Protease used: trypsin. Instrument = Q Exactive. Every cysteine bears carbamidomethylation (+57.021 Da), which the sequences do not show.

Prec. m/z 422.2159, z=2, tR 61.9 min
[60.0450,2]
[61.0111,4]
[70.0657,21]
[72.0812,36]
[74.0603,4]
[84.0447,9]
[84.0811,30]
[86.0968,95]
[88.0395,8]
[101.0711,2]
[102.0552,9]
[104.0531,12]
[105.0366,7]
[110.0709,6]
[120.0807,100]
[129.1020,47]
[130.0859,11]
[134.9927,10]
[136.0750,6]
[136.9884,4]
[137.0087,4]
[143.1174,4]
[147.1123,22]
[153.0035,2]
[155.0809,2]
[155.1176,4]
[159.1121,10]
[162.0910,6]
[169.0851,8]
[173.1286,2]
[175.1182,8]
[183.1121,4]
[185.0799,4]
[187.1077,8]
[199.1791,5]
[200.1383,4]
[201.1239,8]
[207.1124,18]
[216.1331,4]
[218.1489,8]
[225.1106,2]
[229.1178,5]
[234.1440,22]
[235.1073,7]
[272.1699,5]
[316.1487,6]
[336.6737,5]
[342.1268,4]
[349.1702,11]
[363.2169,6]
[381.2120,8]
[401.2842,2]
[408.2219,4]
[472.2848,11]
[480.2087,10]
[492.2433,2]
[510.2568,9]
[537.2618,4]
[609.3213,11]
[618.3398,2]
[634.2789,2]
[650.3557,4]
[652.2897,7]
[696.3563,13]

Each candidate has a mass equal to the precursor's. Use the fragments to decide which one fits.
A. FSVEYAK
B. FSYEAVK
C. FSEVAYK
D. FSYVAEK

Candidate A, FSVEYAK.

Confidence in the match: 99%
Ions assigned: 60.0450 immonium S | 72.0812 immonium V | 84.0447 immonium E-H2O | 84.0811 immonium K-NH3 | 102.0552 immonium E | 120.0807 immonium F | 129.1020 y1-H2O | 130.0859 y1-NH3 | 136.0750 immonium Y | 147.1123 y1 | 200.1383 y2-H2O | 201.1239 y2-NH3 | 207.1124 a2 | 218.1489 y2 | 235.1073 b2 | 316.1487 int SVE | 381.2120 y3 | 492.2433 y4-H2O | 510.2568 y4 | 609.3213 y5 | 696.3563 y6